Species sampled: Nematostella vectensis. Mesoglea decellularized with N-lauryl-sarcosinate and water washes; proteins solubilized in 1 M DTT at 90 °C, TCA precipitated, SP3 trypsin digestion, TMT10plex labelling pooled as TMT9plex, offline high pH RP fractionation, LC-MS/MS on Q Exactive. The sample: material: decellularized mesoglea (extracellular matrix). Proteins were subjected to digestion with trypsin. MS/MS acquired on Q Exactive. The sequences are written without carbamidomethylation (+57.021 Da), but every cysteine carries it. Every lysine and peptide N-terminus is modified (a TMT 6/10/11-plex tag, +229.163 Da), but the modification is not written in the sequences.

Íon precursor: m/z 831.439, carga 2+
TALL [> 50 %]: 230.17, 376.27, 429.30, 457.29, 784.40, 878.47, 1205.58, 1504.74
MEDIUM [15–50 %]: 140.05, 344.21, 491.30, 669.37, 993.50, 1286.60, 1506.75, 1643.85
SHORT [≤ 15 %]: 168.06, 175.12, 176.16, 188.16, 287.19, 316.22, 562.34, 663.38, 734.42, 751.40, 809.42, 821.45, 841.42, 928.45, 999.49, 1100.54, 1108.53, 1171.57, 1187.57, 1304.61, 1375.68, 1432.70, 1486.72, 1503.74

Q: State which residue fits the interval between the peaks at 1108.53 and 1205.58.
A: The separation is 97.05, consistent with proline (P) at residue mass 97.05.

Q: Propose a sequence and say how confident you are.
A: GGLPDDGSATADK
Chance of being right: 99%

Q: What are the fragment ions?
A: 230.17 (intact tag), 287.19 (b1), 316.22 (a2), 344.21 (b2), 376.27 (y1), 429.30 (a3), 457.29 (b3), 491.30 (y2), 562.34 (y3), 663.38 (y4), 669.37 (b5), 734.42 (y5), 784.40 (b6), 821.45 (y6), 841.42 (b7), 878.47 (y7), 928.45 (b8), 993.50 (y8), 999.49 (b9), 1100.54 (b10), 1108.53 (y9), 1171.57 (b11), 1187.57 (y10-H2O), 1205.58 (y10), 1286.60 (b12), 1375.68 (y12)

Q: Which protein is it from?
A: RRM domain-containing protein (NEMVEDRAFT_v1g238031, A7RG78), residues 555 to 567.

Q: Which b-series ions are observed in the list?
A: b1, b2, b3, b5, b6, b7, b8, b9, b10, b11 and b12.